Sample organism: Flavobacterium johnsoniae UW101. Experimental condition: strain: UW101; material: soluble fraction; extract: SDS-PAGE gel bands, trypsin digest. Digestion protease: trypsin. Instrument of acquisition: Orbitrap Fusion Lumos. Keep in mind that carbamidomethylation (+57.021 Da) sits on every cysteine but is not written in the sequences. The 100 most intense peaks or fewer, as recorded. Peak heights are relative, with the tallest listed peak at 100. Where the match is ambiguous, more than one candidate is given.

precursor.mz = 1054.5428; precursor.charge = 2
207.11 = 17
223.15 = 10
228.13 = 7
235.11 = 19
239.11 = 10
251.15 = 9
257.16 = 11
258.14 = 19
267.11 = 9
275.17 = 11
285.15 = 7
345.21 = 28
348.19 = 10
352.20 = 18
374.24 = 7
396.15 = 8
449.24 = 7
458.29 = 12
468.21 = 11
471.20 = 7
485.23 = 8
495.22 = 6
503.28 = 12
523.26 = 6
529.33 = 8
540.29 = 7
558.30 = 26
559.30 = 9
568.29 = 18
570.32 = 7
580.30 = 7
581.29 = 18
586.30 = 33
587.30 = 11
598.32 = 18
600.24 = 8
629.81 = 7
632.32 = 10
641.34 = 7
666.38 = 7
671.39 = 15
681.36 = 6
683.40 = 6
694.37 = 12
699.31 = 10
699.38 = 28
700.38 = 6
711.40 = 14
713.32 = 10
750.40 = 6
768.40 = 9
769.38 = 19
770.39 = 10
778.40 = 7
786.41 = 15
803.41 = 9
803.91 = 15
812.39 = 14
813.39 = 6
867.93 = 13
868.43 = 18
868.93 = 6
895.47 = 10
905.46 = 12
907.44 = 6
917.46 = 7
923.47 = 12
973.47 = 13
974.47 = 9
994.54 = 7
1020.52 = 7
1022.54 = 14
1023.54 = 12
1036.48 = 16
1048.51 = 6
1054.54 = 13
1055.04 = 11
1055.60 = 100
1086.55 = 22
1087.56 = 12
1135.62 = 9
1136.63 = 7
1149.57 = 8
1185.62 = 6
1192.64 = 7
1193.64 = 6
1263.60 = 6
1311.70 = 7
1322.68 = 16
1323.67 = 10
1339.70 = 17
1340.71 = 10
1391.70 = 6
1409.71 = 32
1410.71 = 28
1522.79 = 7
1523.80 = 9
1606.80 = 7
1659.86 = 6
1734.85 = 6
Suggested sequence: AYLTHISHVLGFHEEVQK [very high]
Molecular formula: C97H146N26O27
Bonds covered: 15 of 17
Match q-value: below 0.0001
Protein match: Beta-lactamase domain protein (Fjoh_2442, A5FH55)
Protein positions: 220-237
Identified fragments: 275.17 is y2; 374.24 is y3; 503.28 is y4; 632.32 is y5; 769.38 is y6; 973.47 is y8; 1086.55 is y9; 1185.62 is y10; 1322.68 is y11; 1409.71 is y12; 1522.79 is y13; 1659.86 is y14; 235.11 is b2; 348.19 is b3; 449.24 is b4; 586.30 is b5; 699.38 is b6; 786.41 is b7; 923.47 is b8; 1022.54 is b9; 1135.62 is b10; 1192.64 is b11; 1339.70 is b12; 803.41 is b14^2; 1734.85 is b15; 867.93 is b15^2; 917.46 is b16^2; 257.16 is y2-H2O; 258.14 is y2-NH3; 1391.70 is y12-H2O; 568.29 is b5-H2O; 681.36 is b6-H2O; 768.40 is b7-H2O; 905.46 is b8-H2O; 207.11 is a2; 558.30 is a5; 671.39 is a6; 895.47 is a8; 994.54 is a9; 1054.54 is p^2; 223.15 is internal-HI-CO; 228.13 is internal-VQ; 239.11 is internal-TH; 251.15 is internal-HI; 267.11 is internal-HE; 352.20 is internal-LTH; 396.15 is internal-HEE; 471.20 is internal-GFHE; 495.22 is internal-HEEV; 559.30 is a5 iso1; 587.30 is b5 iso1; 700.38 is b6 iso1; 770.39 is y6 iso1; 803.91 is b14^2 iso1; 868.43 is b15^2 iso1; 868.93 is b15^2 iso2; 974.47 is y8 iso1; 1023.54 is b9 iso1; 1055.04 is p^2 iso1; 1087.56 is y9 iso1; 1136.63 is b10 iso1; 1193.64 is b11 iso1; 1323.67 is y11 iso1; 1340.71 is b12 iso1; 1410.71 is y12 iso1; 1523.80 is y13 iso1